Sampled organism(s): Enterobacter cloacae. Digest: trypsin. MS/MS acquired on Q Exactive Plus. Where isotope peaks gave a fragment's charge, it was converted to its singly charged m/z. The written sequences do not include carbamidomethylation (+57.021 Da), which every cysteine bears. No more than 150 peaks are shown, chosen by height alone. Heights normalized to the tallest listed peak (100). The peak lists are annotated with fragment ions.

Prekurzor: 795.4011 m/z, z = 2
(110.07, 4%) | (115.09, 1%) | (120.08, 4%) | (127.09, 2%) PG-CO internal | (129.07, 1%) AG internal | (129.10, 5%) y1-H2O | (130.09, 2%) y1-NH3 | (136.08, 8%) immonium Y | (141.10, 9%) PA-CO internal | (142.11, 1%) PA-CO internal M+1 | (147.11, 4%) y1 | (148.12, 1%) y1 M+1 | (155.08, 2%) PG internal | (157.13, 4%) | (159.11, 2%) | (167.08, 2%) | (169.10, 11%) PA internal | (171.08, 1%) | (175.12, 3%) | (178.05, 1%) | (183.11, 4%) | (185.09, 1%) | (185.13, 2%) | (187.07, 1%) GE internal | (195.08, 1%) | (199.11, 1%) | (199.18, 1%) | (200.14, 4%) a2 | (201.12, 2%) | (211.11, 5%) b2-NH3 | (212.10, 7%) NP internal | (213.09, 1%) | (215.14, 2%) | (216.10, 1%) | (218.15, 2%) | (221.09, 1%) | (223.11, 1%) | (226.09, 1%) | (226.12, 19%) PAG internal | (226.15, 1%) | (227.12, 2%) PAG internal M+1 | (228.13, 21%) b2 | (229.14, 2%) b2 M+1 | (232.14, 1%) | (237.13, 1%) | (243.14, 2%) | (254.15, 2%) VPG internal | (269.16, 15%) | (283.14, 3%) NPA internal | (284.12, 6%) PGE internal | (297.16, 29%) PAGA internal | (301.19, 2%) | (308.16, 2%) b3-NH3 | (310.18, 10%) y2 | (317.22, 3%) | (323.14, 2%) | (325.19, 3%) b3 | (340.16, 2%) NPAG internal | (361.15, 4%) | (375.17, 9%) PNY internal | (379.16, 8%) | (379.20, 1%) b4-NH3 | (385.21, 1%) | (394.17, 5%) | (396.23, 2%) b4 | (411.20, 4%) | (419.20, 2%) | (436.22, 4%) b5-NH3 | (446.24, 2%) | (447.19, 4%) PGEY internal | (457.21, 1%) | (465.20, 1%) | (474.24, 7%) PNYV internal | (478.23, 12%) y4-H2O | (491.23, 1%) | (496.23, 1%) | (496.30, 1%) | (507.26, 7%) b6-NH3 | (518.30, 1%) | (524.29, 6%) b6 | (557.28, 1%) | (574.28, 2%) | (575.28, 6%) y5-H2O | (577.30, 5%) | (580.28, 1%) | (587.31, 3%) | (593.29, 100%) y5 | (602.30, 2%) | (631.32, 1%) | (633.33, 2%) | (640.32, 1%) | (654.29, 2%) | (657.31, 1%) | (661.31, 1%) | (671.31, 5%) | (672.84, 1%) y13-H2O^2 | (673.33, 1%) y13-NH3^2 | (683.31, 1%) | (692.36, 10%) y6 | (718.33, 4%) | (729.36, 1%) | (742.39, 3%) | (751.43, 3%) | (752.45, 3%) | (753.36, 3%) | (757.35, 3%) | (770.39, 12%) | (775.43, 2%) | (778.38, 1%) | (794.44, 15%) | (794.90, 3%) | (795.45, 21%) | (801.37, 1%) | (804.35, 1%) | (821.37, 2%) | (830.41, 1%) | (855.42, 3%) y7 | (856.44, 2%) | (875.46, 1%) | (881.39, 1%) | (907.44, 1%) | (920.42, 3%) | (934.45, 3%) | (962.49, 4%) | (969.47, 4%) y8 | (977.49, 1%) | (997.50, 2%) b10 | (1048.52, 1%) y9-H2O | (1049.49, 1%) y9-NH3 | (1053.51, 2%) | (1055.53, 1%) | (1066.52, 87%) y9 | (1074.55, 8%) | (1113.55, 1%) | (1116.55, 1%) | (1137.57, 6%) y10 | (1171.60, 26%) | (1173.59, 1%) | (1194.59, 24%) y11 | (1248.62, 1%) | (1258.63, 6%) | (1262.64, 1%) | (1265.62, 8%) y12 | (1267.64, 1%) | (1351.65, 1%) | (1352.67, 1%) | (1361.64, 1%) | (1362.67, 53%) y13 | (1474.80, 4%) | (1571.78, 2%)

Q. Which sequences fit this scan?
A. INPAGAPNYVPGEYK
Probability correct: 99%
Runners-up: nothing close

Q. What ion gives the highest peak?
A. The ion y5 gives the peak at m/z 593.29; it corresponds to the last 5 residues (PGEYK), charge 1+.

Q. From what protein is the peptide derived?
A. Trigger factor (tig, A0AB37VSJ5), residues 84 to 98.